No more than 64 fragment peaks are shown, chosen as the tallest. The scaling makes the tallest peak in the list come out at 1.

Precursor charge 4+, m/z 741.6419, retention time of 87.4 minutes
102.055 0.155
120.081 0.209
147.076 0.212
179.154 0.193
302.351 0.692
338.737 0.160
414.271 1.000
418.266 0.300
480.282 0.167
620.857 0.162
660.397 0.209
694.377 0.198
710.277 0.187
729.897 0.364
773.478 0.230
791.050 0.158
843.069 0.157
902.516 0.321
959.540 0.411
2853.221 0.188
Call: [+27.9949]-LRKPIHADPPSFAEQSTSAEILETGIK
How sure: long shot
Measured neutral mass: 2962.538 Da
Peaks accounted for: Imm-E at 102.06, Imm-F at 120.08, y4+ at 418.27, y6+ at 660.40, b12++ at 694.38, b13++ at 729.90, b6+ at 773.48, y8+ at 902.52, b8+ at 959.54

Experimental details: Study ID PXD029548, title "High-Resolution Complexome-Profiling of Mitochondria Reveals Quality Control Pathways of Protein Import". The sample is from Saccharomyces cerevisiae. Experimental condition: material: isolated mitochondria; extract: digitonin-solubilised protein complexes, blue native gel slice; fraction: gel slice 113. Digest: trypsin. Instrument = Orbitrap Exploris 480.